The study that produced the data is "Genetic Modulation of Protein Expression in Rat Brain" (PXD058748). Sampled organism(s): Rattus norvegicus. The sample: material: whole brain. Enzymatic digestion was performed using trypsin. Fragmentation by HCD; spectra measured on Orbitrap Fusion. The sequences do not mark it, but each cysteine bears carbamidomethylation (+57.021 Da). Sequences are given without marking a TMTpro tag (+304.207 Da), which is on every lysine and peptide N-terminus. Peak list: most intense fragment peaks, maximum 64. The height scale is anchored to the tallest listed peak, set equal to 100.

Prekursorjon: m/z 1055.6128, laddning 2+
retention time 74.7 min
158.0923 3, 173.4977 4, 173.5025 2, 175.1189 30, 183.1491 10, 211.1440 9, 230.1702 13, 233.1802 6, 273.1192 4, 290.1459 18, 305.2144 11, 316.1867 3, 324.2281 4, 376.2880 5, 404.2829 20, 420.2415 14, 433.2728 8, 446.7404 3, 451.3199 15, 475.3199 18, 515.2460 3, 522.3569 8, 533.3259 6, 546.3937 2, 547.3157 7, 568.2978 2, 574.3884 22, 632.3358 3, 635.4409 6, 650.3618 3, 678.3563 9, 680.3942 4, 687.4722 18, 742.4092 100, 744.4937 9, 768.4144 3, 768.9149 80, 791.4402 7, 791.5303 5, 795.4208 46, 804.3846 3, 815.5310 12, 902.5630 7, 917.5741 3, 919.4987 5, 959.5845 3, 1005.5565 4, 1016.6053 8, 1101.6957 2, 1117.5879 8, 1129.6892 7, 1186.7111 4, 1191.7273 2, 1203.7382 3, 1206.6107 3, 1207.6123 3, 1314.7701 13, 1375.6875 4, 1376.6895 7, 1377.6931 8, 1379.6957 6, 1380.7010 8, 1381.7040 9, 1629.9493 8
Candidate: QNMLQGTEIGVLAK (prob. 90%)
Chemical formula: C80[13C]14H162N20[15N]4O27S
Calculated mass: 2109.2113 Da
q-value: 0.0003
Measured neutral mass: 2109.211 Da
Peak annotations:
305.2144,cleaved tag
433.2728,b1
451.3199,y1
522.3569,y2
547.3157,b2
635.4409,y3
650.3618,a3
678.3563,b3
791.4402,b4
791.5303,y5
919.4987,b5
1191.7273,y9
1206.6107,b8
1207.6123,b8 13C